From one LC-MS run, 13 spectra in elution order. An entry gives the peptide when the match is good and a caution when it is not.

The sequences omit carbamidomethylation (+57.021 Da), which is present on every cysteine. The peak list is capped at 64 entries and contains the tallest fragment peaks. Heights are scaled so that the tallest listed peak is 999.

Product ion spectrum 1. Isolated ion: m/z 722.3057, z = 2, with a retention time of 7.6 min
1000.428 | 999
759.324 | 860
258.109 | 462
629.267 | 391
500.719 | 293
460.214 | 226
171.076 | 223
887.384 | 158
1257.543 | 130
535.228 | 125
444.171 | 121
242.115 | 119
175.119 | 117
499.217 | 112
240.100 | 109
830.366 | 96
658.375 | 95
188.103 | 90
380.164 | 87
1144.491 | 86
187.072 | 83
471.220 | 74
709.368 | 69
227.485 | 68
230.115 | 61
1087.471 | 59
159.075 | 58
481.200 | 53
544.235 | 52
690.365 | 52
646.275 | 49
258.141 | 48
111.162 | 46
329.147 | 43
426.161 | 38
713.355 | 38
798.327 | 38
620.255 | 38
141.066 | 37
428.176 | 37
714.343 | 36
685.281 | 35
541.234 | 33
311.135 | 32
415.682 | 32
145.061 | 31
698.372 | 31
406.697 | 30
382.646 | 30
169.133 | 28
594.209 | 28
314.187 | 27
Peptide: GEP[+15.9949]GSP[+15.9949]GAP[+15.9949]GEP[+15.9949]GDR 75%
Observed mass: 1442.597 Da
Fragment annotation: 145.061 [GS internal], 159.075 [a2], 171.076 [P[+15.9949]G internal], 175.119 [y1], 187.072 [b2], 242.115 [P[+15.9949]GA internal], 258.109 [P[+15.9949]GS internal], 329.147 [SP[+15.9949]GA internal], 380.164 [y7(2+)], 415.682 [y8(2+)], 426.161 [b5-H2O], 428.176 [P[+15.9949]GSP[+15.9949]G internal], 444.171 [b5], 460.214 [y4], 499.217 [P[+15.9949]GSP[+15.9949]GA internal], 500.719 [y10(2+)], 535.228 [y11-H2O(2+)], 544.235 [y11(2+)], 620.255 [y13-H2O(2+)], 629.267 [y13(2+)], 646.275 [y6], 685.281 [b8], 759.324 [y7], 798.327 [b9], 830.366 [y8], 887.384 [y9], 1000.428 [y10], 1087.471 [y11], 1144.491 [y12], 1257.543 [y13]

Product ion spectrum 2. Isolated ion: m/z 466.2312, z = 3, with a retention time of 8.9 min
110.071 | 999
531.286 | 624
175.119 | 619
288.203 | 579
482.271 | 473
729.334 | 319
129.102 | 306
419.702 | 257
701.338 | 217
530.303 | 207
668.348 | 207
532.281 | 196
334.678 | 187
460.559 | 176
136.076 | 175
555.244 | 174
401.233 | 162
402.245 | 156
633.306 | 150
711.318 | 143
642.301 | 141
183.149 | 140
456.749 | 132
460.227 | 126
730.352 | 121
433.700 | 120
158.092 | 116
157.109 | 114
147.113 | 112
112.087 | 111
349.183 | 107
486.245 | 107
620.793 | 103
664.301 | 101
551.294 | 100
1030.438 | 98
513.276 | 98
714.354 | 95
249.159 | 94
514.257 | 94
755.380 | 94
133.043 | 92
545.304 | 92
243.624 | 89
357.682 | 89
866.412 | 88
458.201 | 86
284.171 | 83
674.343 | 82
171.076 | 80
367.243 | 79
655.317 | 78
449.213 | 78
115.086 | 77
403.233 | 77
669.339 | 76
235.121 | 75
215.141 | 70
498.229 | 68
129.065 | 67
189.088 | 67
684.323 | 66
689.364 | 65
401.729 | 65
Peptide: RPIDCSHQN[+0.9840]LR 95%; RPIDCSHQ[+0.9840]NLR 5%
Monoisotopic mass: 1395.6677 Da; Observed mass: 1395.672 Da; Order not shown by the fragments: P2-I3
Fragment annotation for the leading candidate: 110.071 [H immonium], 112.087 [R-NH3 immonium], 133.043 [C(cam) immonium], 157.109 [y1-H2O], 158.092 [y1-NH3], 175.119 [y1], 288.203 [y2], 334.678 [y5(2+)], 367.243 [b3], 403.233 [y3], 433.700 [b7(2+)], 460.227 [precursor-H2O(3+)], 460.559 [precursor-NH3(3+)], 482.271 [b4], 513.276 [y4-H2O], 514.257 [y4-NH3], 531.286 [y4], 555.244 [b9(2+)], 620.793 [y10(2+)], 642.301 [b5], 668.348 [y5], 701.338 [a6], 711.318 [b6-H2O], 729.334 [b6], 755.380 [y6], 1030.438 [y8]

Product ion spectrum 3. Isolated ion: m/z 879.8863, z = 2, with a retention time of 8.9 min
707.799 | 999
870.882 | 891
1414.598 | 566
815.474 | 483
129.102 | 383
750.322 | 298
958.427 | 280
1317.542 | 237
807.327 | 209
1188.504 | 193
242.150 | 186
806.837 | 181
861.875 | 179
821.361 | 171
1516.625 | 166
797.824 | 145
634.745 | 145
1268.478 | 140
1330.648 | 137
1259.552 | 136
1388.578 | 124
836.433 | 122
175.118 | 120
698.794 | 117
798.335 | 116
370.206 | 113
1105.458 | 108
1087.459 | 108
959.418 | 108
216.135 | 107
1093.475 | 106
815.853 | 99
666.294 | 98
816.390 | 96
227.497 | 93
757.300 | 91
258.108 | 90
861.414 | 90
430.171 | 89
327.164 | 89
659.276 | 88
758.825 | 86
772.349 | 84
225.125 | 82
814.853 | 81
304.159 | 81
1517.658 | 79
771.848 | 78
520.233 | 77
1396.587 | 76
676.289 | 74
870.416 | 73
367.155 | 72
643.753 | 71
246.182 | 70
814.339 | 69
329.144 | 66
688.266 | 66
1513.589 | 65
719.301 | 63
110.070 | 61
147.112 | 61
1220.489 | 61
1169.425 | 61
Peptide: ESKPPDSSKDECMVK plus a sodium ion in place of a proton (+21.982 Da), site not determined 90%
Observed mass: 1757.758 Da
Fragment annotation: 129.102 [y1-H2O], 147.112 [y1], 216.135 [SK internal], 246.182 [y2], 327.164 [b3-H2O], 659.276 [y11(2+)], 666.294 [y5], 698.794 [y12-H2O(2+)], 707.799 [y12(2+)], 757.300 [b13(2+)], 771.848 [y13(2+)], 772.349 [y13(2+) M+1], 797.824 [b14-H2O(2+)], 806.837 [b14(2+)], 870.882 [precursor-H2O(2+)], 1087.459 [y9-H2O], 1093.475 [b10], 1105.458 [y9], 1220.489 [y10], 1317.542 [y11], 1396.587 [y12-H2O], 1414.598 [y12], 1513.589 [b13]

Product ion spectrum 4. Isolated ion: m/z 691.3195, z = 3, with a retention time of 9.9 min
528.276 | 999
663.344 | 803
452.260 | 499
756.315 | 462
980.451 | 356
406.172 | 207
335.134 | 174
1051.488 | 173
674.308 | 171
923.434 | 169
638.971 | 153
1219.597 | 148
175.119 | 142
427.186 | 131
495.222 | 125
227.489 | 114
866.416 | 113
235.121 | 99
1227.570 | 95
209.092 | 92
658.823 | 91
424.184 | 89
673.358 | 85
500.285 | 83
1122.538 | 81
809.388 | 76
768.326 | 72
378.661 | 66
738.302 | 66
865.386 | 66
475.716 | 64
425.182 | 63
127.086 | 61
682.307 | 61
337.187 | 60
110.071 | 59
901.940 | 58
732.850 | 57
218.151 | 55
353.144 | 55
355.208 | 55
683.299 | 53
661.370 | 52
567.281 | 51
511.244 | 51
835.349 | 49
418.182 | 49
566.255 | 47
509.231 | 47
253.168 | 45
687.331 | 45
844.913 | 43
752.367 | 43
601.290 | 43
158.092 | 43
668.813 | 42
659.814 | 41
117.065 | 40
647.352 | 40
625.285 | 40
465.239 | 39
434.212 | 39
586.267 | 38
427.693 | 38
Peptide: EPGSAAADGPPAAGGGGGQDPHAK 99%
Monoisotopic mass: 2070.9355 Da; Observed mass: 2070.937 Da; Cleavage: one end was not made by the enzyme; Order not shown by the fragments: E1-D8, G18-Q19, A23-K24
Fragment annotation: 110.071 [H immonium], 209.092 [b2-H2O], 218.151 [y2], 337.187 [PPAA internal], 353.144 [b4-H2O], 355.208 [y3], 424.184 [b5-H2O], 452.260 [y4], 495.222 [b6-H2O], 566.255 [b7-H2O], 567.281 [y5], 601.290 [y14-H2O(2+)], 658.823 [y15(2+)], 687.331 [y16(2+)], 738.302 [b9-H2O], 752.367 [y7], 756.315 [b9], 809.388 [y8], 835.349 [b10-H2O], 866.416 [y9], 923.434 [y10], 980.451 [y11], 1051.488 [y12], 1122.538 [y13], 1219.597 [y14]

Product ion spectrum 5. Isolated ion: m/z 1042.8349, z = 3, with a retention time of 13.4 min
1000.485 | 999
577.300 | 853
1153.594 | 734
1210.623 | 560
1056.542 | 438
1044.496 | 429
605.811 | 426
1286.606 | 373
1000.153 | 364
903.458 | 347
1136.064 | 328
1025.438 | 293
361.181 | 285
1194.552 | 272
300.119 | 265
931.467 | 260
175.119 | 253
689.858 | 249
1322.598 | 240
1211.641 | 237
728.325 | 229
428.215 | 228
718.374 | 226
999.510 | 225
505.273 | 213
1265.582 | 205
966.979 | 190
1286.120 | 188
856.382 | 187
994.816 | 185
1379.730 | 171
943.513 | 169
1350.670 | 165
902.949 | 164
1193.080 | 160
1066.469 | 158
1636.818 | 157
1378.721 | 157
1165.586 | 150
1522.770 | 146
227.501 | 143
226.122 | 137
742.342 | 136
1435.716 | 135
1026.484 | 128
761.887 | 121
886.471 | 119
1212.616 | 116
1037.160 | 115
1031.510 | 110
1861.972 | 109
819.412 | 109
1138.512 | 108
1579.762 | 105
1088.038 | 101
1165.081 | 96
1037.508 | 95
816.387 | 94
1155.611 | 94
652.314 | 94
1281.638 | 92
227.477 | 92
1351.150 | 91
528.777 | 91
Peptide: GAP[+15.9949]GEKGEGGPP[+15.9949]GAAGPAGGSGPAGPP[+15.9949]GP[+15.9949]QGVKGER 70%
Observed mass: 3125.483 Da
Fragment annotation: 175.119 [y1], 300.119 [P[+15.9949]GE internal], 361.181 [y3], 428.215 [P[+15.9949]GEK internal], 528.777 [y10(2+)], 577.300 [y11(2+)], 605.811 [y12(2+)], 689.858 [y14(2+)], 718.374 [y15(2+)], 742.342 [b8], 761.887 [y16(2+)], 856.382 [b10], 886.471 [y8], 902.949 [y20(2+)], 903.458 [y20(2+) M+1], 931.467 [y21(2+)], 943.513 [y9], 966.979 [y22(2+)], 1000.153 [y34(3+)], 1000.485 [y34(3+) M+1], 1037.160 [precursor-NH3(3+)], 1056.542 [y10], 1066.469 [b12], 1136.064 [y26(2+)], 1153.594 [y11], 1193.080 [y28(2+)], 1194.552 [b14], 1210.623 [y12], 1265.582 [b15], 1281.638 [y13], 1286.120 [y30(2+)], 1322.598 [b16], 1378.721 [y14], 1379.730 [y14 M+1], 1435.716 [y15], 1522.770 [y16], 1579.762 [y17], 1636.818 [y18]

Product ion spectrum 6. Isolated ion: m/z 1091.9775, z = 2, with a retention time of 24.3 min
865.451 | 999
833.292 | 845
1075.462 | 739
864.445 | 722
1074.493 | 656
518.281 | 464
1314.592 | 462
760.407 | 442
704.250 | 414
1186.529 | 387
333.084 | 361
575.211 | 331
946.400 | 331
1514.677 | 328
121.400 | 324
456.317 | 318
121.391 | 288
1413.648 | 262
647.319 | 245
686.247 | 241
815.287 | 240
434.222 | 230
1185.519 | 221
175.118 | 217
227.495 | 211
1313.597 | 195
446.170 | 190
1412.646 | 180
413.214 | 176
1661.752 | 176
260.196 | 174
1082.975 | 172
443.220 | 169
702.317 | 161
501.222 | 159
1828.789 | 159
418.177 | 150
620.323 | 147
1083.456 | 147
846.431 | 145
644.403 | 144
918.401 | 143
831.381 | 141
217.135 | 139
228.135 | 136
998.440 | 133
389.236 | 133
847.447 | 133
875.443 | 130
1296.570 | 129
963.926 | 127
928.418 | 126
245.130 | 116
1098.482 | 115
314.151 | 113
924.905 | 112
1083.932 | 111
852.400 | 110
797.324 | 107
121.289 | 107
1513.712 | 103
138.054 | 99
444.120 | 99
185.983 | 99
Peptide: YGDGEFTVQ[+0.9840]STTGHCVHMR 60%; YGDGEFTVQSTTGHCVHMR at M+1 30%
Observed mass: 2181.940 Da
Fragment annotation for the leading candidate: 175.118 [y1], 443.220 [y3], 702.317 [y5], 831.381 [y14(2+)], 1082.975 [precursor-H2O(2+)], 1083.456 [precursor-NH3(2+)], 1098.482 [y9], 1185.519 [y10], 1296.570 [y11-H2O], 1314.592 [y11], 1413.648 [y12], 1514.677 [y13], 1661.752 [y14]

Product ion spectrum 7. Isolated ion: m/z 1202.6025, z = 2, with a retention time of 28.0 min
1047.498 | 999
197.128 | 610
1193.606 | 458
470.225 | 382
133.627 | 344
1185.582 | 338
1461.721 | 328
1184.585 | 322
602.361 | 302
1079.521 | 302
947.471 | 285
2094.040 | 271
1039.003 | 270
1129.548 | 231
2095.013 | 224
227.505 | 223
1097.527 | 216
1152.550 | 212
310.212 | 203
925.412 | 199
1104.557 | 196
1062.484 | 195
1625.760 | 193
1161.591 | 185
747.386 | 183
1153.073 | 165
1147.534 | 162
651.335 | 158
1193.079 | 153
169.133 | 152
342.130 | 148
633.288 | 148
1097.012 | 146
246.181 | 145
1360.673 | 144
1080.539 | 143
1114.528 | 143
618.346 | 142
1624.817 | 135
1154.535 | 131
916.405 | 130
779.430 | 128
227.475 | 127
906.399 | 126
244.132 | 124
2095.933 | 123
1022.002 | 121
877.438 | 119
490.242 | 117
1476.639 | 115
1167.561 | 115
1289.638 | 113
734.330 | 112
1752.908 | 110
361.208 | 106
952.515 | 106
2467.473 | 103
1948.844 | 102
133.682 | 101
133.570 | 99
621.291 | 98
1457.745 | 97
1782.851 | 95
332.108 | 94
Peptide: VPIPEDKYTAQVDAEEKEDVK at M+1 99%
Monoisotopic mass: 2402.1853 Da; Observed mass: 2403.190 Da (M+1 peak); Order not shown by the fragments: P4-D6, Q11-V12, A14-E15, V20-K21
Fragment annotation: 169.133 [a2], 197.128 [b2], 246.181 [y2], 310.212 [b3], 342.130 [PED internal], 361.208 [y3], 470.225 [PEDK internal], 490.242 [y4], 618.346 [y5], 633.288 [PEDKY internal], 651.335 [b6], 747.386 [y6], 779.430 [b7], 947.471 [y8], 1022.002 [b18(2+)], 1047.498 [y18(2+)], 1062.484 [y9], 1079.521 [b19(2+)], 1152.550 [y20(2+)], 1193.079 [precursor-H2O(2+)], 1193.606 [precursor-NH3(2+)], 1289.638 [y11], 1360.673 [y12], 1461.721 [y13]

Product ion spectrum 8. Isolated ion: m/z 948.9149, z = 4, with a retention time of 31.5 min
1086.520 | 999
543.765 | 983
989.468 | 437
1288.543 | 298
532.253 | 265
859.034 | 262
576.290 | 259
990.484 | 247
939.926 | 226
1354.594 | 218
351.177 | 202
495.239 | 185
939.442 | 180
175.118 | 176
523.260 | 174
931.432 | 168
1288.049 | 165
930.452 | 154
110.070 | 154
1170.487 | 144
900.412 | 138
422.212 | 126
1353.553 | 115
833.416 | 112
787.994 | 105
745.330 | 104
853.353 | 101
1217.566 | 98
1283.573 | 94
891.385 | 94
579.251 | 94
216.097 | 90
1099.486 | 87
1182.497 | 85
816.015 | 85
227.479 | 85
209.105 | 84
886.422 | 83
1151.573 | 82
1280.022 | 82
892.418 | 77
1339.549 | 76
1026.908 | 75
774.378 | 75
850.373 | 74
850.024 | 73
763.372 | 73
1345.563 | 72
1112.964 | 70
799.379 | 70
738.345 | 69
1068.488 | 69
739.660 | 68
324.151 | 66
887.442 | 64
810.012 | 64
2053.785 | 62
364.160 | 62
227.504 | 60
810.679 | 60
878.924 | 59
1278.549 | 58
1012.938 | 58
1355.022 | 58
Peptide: VNHATPSASYAHSADRDWYSDNEMPPEALSQGCK at M+1 90%
Monoisotopic mass: 3790.6376 Da; Observed mass: 3791.630 Da (M+1 peak); Order not shown by the fragments: V1-H3, P6-H12, S13-S20, D21-N22, A28-L29, S30-Q31, G32-K34
Fragment annotation: 110.070 [H immonium], 209.105 [HA internal], 216.097 [SQ internal], 324.151 [PPE internal], 351.177 [b3], 364.160 [y3], 422.212 [b4], 495.239 [y9(2+)], 523.260 [b5], 543.765 [y10(2+)], 579.251 [y5], 739.660 [b20(3+)], 763.372 [y7], 816.015 [b22(3+)], 859.034 [b23(3+)], 892.418 [y8], 989.468 [y9], 1086.520 [y10], 1217.566 [y11], 1278.549 [y22(2+)], 1288.049 [b23(2+)], 1288.543 [b23(2+) M+1], 1353.553 [b24(2+)]

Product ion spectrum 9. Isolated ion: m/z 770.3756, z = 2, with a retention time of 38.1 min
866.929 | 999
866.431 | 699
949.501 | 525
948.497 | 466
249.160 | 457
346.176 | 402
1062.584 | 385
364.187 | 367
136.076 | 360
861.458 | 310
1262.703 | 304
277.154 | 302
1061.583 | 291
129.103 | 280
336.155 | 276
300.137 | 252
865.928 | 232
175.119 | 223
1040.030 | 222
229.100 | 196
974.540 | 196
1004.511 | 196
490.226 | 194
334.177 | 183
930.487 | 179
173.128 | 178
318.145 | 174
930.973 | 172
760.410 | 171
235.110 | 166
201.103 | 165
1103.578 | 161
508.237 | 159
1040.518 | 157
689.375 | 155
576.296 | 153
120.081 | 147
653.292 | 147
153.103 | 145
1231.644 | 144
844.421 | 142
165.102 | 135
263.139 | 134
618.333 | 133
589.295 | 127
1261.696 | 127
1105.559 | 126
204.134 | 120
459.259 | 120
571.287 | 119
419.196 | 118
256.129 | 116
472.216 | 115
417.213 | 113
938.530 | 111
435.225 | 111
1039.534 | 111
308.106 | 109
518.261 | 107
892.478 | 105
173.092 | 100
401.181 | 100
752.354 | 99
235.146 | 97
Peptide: FCQELTAAAQPFR at M+1 90%
Monoisotopic mass: 1537.7347 Da; Observed mass: 1538.737 Da (M+1 peak); Order not shown by the fragments: F1-C2, A9-F12
Fragment annotation: 120.081 [F immonium], 175.119 [y1], 308.106 [b2], 618.333 [y5], 689.375 [y6], 760.410 [y7], 844.421 [y8-NH3], 861.458 [y8], 974.540 [y9], 1103.578 [y10], 1231.644 [y11]

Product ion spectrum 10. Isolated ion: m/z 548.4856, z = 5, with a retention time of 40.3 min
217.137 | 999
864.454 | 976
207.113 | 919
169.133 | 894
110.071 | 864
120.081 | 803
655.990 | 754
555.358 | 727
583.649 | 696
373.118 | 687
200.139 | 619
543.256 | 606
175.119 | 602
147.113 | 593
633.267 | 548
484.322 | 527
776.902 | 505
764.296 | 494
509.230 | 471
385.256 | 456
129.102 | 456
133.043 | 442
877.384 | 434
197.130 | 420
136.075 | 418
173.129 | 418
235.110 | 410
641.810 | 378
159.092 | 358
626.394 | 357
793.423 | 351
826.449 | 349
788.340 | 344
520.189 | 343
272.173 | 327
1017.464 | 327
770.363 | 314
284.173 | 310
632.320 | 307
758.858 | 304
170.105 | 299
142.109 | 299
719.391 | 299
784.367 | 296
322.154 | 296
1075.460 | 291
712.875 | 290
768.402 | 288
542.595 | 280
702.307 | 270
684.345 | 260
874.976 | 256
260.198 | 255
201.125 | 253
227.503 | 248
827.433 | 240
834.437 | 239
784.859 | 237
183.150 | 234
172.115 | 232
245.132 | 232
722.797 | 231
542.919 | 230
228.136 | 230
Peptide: MIPCDFLIPVQSQHPIRN[+0.9840]GLHHK 75%
Observed mass: 2737.392 Da
Fragment annotation: 110.071 [H immonium], 120.081 [F immonium], 129.102 [y1-H2O], 133.043 [C(cam) immonium], 147.113 [y1], 217.137 [a2], 245.132 [b2], 284.173 [y2], 373.118 [PCD internal], 520.189 [PCDF internal], 583.649 [y15(3+)], 633.267 [PCDFL internal], 712.875 [y12(2+)], 764.296 [b6], 768.402 [y13-NH3(2+)], 776.902 [y13(2+)], 826.449 [y14(2+)], 874.976 [y15(2+)], 877.384 [b7]

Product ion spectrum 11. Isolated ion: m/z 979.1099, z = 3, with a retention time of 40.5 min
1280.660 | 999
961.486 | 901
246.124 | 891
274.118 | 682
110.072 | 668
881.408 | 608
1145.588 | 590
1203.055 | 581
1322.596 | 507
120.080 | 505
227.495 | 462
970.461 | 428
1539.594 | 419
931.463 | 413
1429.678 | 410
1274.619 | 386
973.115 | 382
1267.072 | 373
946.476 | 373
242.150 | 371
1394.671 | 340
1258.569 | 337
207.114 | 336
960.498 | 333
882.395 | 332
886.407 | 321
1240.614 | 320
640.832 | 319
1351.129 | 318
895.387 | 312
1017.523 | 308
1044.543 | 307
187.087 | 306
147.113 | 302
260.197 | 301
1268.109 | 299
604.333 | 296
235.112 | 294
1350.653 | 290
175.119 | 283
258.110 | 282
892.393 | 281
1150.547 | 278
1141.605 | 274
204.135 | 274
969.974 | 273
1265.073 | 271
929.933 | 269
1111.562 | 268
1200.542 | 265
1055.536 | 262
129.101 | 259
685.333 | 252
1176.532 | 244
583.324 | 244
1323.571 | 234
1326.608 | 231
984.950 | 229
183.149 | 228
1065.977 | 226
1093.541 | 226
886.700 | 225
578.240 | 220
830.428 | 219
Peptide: FSGDLDDQTCREDLHTLFSNHGEIK at M+1 80%
Observed mass: 2934.308 Da (M+1 peak)
Fragment annotation: 110.072 [H immonium], 120.080 [F immonium], 129.101 [y1-H2O], 147.113 [y1], 207.114 [a2], 235.112 [b2], 260.197 [y2], 274.118 [b3-H2O], 583.324 [y5], 895.387 [b15(2+)], 931.463 [y8], 969.974 [y16-NH3(2+)], 973.115 [precursor-NH3(3+)], 1044.543 [y9], 1145.588 [y10], 1150.547 [y19(2+)], 1176.532 [b20(2+)], 1539.594 [b13]

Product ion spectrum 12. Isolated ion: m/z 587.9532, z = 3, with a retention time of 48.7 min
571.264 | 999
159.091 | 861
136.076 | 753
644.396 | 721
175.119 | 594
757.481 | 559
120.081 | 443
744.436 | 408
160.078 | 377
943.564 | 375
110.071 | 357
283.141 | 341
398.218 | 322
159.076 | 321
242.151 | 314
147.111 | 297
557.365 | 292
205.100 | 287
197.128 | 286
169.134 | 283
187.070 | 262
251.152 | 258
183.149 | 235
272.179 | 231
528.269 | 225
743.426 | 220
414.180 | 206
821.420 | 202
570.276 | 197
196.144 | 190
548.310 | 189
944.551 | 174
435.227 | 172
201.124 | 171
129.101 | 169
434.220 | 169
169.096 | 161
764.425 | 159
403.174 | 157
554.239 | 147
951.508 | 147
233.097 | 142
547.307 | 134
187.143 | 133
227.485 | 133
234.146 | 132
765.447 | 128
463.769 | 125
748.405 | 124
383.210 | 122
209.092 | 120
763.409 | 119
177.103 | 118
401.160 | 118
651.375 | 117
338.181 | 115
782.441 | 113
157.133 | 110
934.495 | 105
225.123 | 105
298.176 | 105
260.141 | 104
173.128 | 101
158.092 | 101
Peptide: unidentified
Observed mass: 1760.838 Da

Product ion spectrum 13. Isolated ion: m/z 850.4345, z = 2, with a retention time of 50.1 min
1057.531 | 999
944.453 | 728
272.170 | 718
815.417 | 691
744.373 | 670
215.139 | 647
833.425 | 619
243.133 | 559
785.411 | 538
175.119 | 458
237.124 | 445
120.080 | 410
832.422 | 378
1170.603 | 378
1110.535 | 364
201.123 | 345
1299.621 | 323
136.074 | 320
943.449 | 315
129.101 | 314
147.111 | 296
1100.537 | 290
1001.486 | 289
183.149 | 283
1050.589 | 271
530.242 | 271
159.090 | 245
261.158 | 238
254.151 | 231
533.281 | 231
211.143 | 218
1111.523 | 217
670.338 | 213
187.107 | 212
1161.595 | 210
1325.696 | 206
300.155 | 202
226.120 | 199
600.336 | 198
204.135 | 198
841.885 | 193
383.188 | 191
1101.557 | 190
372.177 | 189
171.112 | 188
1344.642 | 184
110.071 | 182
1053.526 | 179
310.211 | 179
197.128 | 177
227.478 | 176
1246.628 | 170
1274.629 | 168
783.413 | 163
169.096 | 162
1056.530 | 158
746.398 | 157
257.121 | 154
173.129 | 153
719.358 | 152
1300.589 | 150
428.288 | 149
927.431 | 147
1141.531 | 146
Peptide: EIISFGSGYGGN[+0.9840]SLLGK 70%
Observed mass: 1698.854 Da
Fragment annotation: 120.080 [F immonium], 129.101 [y1-H2O], 136.074 [Y immonium], 147.111 [y1], 187.107 [y2-NH3], 204.135 [y2], 215.139 [a2], 243.133 [b2], 746.398 [y8], 1053.526 [y11], 1110.535 [y12], 1344.642 [y14]

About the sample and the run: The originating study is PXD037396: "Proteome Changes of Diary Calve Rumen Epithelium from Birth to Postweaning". The sample originates from Bos taurus. Rumen epithelium ground in liquid nitrogen, lysed in urea buffer, reduced, alkylated, acetone precipitated, trypsin digested and C18 desalted. Label-free nanoLC-MS/MS on a C18 column with a Q Exactive HF, data-dependent top-40 HCD. Sample conditions: strain: Holstein; material: rumen epithelium. The peptides come from proteins digested with trypsin. Acquisition details: instrument Q Exactive HF, fragmentation HCD.